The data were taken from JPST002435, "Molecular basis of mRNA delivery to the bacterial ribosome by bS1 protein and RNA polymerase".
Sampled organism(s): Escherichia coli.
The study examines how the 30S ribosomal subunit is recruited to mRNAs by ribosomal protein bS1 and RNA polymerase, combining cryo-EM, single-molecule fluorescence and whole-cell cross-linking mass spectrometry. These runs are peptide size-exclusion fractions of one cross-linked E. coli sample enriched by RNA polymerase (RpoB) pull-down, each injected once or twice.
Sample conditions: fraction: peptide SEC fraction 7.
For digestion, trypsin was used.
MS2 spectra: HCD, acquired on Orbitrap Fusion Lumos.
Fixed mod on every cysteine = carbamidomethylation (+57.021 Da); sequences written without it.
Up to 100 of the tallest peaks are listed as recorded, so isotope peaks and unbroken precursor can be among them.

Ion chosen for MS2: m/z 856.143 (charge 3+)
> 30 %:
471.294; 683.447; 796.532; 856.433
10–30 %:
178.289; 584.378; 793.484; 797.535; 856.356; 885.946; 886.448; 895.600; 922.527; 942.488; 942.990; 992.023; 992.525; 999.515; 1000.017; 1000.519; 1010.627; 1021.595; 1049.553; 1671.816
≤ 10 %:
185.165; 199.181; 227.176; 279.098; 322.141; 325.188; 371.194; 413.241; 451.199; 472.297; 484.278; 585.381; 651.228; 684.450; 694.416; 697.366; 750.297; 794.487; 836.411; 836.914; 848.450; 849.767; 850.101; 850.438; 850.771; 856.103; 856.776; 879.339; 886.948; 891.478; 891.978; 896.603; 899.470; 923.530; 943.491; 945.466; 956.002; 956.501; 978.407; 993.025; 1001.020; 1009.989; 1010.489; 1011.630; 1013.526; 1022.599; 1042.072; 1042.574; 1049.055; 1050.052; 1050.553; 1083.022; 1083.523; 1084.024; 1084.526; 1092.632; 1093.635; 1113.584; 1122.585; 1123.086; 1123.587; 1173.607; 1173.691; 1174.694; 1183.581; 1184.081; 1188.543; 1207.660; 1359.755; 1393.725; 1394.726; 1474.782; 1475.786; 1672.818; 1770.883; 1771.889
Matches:
1. LLADAPLVEVADGEYDVIVLPGGIK [almost certain]
Mods: none
Protein: Protein/nucleic acid deglycase 3 (yajL, Q46948)
Location: 53-77
Precursor neutral mass: 2565.407 Da
Residues whose order the peaks leave open: A3-D4, P6-L7, G13-E14, P21-K25
Peak annotations: 471.294 is y5; 796.532 is y8; 683.447 is y7; 584.378 is y6; 793.484 is b8; 1010.627 is y10; 797.535 is y8 isotope; 922.527 is b9; 1021.595 is b10; 895.600 is y9; 1671.816 is b16; 684.450 is y7 isotope; 1173.691 is y11; 1393.725 is b14; 472.297 is y5 isotope; 484.278 is b5; 1011.630 is y10 isotope; 1672.818 is b16 isotope; 585.381 is y6 isotope; 1092.632 is b11; 794.487 is b8 isotope; 923.530 is b9 isotope; 1022.599 is b10 isotope; 1394.726 is b14 isotope; 694.416 is b7; 227.176 is b2; 199.181 is a2; 1174.694 is y11 isotope; 896.603 is y9 isotope; 1042.072 is y20++; 413.241 is b4; 1207.660 is b12; 279.098 is YD internal; 1359.755 is y13; 1770.883 is b17; 1771.889 is b17 isotope; 1042.574 is y20++ isotope; 1093.635 is b11 isotope; 1474.782 is y14; 1475.786 is y14 isotope; 371.194 is LADA internal; 325.188 is LPGG internal